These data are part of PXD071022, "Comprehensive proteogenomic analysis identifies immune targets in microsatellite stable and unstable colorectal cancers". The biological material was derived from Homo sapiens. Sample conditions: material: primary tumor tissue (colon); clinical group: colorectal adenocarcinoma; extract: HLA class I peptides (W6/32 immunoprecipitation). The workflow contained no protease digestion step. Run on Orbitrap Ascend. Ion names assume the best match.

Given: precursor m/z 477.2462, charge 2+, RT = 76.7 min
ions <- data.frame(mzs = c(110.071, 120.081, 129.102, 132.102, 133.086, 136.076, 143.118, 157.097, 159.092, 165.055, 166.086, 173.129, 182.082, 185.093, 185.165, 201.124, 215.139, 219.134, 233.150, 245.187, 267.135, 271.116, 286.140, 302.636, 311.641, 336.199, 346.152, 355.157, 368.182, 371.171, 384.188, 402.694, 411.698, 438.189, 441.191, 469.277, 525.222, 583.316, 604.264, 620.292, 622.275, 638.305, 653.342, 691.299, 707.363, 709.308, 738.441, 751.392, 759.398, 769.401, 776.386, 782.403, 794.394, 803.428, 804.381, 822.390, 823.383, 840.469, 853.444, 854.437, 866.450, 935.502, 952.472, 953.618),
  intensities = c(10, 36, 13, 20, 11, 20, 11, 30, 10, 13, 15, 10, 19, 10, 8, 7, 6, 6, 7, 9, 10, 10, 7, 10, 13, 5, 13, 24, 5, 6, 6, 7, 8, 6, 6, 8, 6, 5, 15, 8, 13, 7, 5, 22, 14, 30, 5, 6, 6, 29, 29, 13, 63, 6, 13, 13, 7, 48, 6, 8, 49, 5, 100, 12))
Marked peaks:
ion	m/z
y1+	132.102
y2+	245.187
y4+	469.277
y5+	583.316
y6+	769.401
y7+	866.450
b2+	185.093
b3+	371.171
b5+	622.275
b5++	311.641
b6+	709.308
b6++	355.157
b7+	822.390
b7++	411.698
y6-H2O+	751.392
b5-H2O+	604.264
b5-H2O++	302.636
b6-H2O+	691.299
b6-H2O++	346.152
b7-H2O+	804.381
b7-H2O++	402.694
a2+	157.097
a7+	794.394
int. WNH	438.189
int. WNHS	525.222
H immonium	110.071
W immonium	159.092
Leading candidate: SPWNHSIL
Match probability: 0.99
Other contenders: none close
Modifications: none
Elemental formula: C44H64N12O12
Mass error: +1.2 ppm
Bonds covered: 7 of 7
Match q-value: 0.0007
Species: Homo sapiens
Residues whose order the peaks leave open: none